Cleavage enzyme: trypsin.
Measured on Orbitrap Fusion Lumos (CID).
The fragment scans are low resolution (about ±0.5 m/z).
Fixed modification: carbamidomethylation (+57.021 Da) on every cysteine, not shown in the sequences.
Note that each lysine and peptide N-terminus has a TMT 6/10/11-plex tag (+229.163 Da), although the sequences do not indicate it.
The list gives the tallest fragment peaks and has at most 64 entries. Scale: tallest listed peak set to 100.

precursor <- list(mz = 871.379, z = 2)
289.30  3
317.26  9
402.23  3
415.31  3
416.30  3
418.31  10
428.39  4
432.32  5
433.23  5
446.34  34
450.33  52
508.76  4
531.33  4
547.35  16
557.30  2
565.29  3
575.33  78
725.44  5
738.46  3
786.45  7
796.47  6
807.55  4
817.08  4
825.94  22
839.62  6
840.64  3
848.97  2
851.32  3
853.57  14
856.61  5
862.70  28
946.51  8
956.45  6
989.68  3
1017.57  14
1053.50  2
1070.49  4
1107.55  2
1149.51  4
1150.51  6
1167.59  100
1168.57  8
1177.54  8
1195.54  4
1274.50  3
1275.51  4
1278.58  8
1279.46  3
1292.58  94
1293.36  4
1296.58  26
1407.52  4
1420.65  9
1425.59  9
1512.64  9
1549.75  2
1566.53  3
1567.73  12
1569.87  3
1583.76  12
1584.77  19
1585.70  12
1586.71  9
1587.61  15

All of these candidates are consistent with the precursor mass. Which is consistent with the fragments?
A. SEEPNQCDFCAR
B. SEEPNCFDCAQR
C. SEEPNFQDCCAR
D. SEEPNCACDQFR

Best fit: D
b and y ions matched: 10 for A, 12 for B, 10 for C and 19 for D.

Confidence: 99%
Fragment annotation: a1 = 289.30; b1 = 317.26; a2 = 418.31; b2-H2O = 428.39; y3-H2O = 432.32; y3-NH3 = 433.23; b2 = 446.34; y3 = 450.33; a3 or y4-H2O = 547.35; b3-H2O = 557.30; y4 = 565.29; b3 = 575.33; y5 = 725.44; b5 = 786.45; y6 = 796.47; precursor-H2O^2 = 862.70; b6 = 946.51; y7 = 956.45; b7 = 1017.57; y8-NH3 = 1053.50; y8 = 1070.49; y9-H2O = 1149.51; y9-NH3 = 1150.51; y9 = 1167.59; y9 iso1 = 1168.57; b8 = 1177.54; b9-H2O = 1274.50; b9-NH3 = 1275.51; y10-H2O = 1278.58; b9 = 1292.58; y10 = 1296.58; y11-H2O = 1407.52; b10 = 1420.65; y11 = 1425.59; b11-H2O = 1549.75; b11 = 1567.73